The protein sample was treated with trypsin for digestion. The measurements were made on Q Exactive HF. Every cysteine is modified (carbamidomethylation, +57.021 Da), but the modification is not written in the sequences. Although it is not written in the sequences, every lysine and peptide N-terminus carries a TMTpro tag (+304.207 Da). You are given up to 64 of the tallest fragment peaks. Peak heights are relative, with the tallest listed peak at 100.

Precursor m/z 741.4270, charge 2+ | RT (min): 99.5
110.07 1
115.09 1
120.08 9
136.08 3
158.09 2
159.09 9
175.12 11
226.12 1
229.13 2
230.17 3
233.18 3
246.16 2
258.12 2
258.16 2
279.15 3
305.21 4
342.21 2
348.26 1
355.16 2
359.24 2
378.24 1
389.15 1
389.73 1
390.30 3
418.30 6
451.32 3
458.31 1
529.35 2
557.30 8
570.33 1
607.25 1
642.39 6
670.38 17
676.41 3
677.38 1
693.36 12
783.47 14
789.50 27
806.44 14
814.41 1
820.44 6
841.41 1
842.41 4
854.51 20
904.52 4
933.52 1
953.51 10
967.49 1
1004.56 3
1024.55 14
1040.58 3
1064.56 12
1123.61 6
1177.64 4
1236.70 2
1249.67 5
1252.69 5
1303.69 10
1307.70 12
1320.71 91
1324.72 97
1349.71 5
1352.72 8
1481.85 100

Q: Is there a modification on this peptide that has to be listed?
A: No, nothing to report.

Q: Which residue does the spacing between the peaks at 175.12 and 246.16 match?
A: The residue mass of alanine (A) is 71.04, which matches the gap of 71.04.

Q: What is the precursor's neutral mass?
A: From (m/z − 1.00728) × 2 we get 1480.839 Da.

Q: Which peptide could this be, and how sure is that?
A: LCDIFAVLAR
Confidence: confident, 99%

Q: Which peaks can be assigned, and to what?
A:
imm F: 120.08
y1-NH3+: 158.09
y1+: 175.12
y2-NH3+: 229.13
y2+: 246.16
intact tag: 305.21
y3-NH3+: 342.21
y3+: 359.24
int CDI: 389.15
a1+: 390.30
b1+: 418.30
y4+: 458.31
y5+: 529.35
y6+: 676.41
b3+: 693.36
y7+: 789.50
b4+: 806.44
y8+: 904.52
b5+: 953.51
b6+: 1024.55
y9+: 1064.56
b7+: 1123.61
b8+: 1236.70
parent+: 1481.85

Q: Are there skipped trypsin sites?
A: There are none.